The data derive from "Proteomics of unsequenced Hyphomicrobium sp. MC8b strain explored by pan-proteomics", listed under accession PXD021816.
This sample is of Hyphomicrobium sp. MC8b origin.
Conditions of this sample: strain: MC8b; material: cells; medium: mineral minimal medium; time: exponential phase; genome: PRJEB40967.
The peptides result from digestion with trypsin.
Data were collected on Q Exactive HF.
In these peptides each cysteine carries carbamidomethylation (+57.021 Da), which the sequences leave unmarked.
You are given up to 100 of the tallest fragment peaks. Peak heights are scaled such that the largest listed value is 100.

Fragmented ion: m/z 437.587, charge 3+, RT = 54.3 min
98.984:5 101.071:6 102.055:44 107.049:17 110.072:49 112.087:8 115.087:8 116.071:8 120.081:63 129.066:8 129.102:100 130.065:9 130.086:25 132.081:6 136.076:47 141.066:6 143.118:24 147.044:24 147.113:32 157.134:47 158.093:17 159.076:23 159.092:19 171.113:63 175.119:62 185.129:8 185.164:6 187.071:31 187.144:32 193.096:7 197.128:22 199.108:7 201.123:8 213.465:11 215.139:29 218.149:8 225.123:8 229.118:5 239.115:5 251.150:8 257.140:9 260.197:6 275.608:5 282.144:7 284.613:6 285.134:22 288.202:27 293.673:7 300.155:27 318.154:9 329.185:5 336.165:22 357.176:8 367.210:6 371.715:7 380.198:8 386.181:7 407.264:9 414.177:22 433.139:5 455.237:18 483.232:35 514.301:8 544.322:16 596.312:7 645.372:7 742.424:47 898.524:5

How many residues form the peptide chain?
Peptide length = 12 residues.

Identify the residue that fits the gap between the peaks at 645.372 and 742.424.
A difference of 97.052 is observed; it matches proline (P), residue mass 97.053.

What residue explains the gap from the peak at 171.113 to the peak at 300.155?
The spacing comes out at 129.042. That corresponds to glutamate (E), residue mass 129.043.

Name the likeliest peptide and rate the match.
* LGEIGVPTHFIK (very strong)

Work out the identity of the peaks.
147.113 y1+; 260.197 y2+; 407.264 y3+; 544.322 y4+; 645.372 y5+; 742.424 y6+; 371.715 y6++; 898.524 y8+; 171.113 b2+; 300.155 b3+; 129.102 y1-H2O+; 130.086 y1-NH3+; 282.144 b3-H2O+; 143.118 a2+; 318.154 int PTH-H2O; 336.165 int PTH; 357.176 int GEIG; 386.181 int THF; 483.232 int PTHF; 102.055 immonium E; 110.072 immonium H; 120.081 immonium F